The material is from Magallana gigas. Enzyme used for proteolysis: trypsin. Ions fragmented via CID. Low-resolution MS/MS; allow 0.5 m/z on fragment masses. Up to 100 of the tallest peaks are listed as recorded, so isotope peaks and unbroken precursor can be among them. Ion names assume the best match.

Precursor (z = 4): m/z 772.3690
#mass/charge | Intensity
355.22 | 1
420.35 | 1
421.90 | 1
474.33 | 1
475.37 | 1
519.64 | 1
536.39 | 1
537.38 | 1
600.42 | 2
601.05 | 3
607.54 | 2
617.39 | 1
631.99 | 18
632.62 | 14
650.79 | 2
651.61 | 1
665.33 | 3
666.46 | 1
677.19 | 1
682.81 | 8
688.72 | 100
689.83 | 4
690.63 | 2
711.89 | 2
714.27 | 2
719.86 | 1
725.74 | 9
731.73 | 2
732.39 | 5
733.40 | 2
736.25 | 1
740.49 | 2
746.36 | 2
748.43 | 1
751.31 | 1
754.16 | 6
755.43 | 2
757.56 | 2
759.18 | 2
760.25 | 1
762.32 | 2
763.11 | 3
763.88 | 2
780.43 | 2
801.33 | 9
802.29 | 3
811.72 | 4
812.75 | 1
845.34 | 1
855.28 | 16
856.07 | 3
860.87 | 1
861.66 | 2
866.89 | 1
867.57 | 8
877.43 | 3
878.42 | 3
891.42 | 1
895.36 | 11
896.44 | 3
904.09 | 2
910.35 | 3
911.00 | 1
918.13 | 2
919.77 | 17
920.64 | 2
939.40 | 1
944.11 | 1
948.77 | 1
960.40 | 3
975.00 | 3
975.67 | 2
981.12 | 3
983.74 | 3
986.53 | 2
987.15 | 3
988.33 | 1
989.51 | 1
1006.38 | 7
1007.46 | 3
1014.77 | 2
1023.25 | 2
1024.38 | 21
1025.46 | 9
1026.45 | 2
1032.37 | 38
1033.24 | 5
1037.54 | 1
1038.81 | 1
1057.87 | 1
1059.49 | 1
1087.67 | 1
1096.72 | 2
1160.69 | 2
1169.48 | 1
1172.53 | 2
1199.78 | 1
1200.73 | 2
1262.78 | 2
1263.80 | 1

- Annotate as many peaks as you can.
  y_10²⁺	631.99
y_5	665.33
y_5 iso1	666.46
y_17³⁺	688.72
b_6-H2O	714.27
y_18-H2O³⁺ or y_18-NH3³⁺	725.74
b_6	732.39
y_12²⁺	754.16
b_14²⁺ or y_14²⁺	855.28
y_21³⁺ or a_7	867.57
b_7-H2O	877.43
b_7	895.36
b_7 iso1	896.44
y_15²⁺	919.77
y_16²⁺	983.74
b_8-H2O	1006.38
b_8	1024.38
y_17²⁺	1032.37

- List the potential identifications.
  [Acetyl]-SDDKPFYEPQESDEDPKPKFELYIK
Confidence: firm, 98%